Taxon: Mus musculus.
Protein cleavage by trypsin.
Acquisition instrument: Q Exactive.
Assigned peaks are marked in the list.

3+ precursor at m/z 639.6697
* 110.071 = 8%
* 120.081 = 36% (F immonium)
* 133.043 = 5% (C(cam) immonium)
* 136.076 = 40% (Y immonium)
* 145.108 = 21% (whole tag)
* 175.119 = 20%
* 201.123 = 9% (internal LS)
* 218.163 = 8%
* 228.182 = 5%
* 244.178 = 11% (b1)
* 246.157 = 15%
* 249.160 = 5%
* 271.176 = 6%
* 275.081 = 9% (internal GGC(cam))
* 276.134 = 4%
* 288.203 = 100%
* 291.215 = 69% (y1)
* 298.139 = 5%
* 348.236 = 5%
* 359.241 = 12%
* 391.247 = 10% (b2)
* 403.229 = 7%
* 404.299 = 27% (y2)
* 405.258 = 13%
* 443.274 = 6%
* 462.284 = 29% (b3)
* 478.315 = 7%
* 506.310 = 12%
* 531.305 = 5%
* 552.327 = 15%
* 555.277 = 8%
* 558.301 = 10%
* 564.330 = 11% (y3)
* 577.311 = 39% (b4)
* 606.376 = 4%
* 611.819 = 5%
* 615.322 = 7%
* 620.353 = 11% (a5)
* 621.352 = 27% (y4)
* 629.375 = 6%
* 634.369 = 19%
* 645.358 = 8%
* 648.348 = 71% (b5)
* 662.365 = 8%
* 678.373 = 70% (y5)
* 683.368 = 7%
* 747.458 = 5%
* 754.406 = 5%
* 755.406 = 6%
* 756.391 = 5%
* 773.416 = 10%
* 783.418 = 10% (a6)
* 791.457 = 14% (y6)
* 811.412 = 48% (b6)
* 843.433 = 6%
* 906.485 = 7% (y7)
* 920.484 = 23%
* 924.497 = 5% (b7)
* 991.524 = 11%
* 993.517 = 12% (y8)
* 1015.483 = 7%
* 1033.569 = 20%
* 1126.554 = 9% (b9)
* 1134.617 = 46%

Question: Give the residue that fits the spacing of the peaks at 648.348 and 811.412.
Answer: The interval measures 163.064 and matches tyrosine (Y), residue mass 163.063.

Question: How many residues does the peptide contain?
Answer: Residues: 15.

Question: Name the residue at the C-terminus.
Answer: That is lysine (K).

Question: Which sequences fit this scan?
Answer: (itraq4)-VFAN(deam)AYLSDLGGC(cam)IK(itraq4)
Certainty: 99%